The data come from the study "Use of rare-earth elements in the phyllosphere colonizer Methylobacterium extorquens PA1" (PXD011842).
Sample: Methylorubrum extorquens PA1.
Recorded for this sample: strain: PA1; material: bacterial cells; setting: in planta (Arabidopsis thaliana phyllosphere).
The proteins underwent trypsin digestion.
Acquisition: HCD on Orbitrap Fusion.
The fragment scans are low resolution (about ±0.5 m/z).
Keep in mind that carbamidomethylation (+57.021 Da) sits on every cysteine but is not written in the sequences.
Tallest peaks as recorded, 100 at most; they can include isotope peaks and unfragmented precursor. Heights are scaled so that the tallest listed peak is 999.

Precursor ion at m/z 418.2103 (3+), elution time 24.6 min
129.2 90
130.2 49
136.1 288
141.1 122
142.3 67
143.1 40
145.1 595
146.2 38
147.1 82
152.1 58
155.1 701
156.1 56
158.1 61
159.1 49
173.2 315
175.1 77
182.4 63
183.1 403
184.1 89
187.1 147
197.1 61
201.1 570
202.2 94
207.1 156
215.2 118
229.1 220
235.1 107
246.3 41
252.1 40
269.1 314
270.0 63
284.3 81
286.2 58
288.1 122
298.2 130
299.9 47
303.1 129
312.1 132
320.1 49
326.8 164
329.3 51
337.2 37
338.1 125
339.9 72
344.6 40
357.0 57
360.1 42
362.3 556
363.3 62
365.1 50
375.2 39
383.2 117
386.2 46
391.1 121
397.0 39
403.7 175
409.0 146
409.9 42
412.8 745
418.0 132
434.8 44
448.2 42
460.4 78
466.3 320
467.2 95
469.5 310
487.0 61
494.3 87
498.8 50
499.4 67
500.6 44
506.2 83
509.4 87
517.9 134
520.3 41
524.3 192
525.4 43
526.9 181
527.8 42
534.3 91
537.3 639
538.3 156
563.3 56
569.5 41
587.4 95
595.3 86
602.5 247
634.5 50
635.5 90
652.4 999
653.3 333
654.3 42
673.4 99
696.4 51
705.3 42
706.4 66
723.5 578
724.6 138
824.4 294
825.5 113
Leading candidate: EADLTADAYRK, probability 0.99
Mods: none | Monoisotopic mass: 1251.6095 Da | Precursor error: -0.4 ppm | Cleavages seen: 9 of 10 | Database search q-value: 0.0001 | Precursor neutral mass: 1251.609 Da
Interpreted peaks: 147.1 y1, 303.1 y2, 466.3 y3, 537.3 y4, 652.4 y5, 326.8 y5++, 723.5 y6, 362.3 y6++, 824.4 y7, 412.8 y7++, 469.5 y8++, 526.9 y9++, 201.1 b2, 286.2 y2-NH3, 520.3 y4-NH3, 183.1 b2-H2O, 173.2 a2, 288.1 a3, 136.1 Imm-Y, 467.2 y3 iso1, 538.3 y4 iso1, 653.3 y5 iso1, 724.6 y6 iso1, 825.5 y7 iso1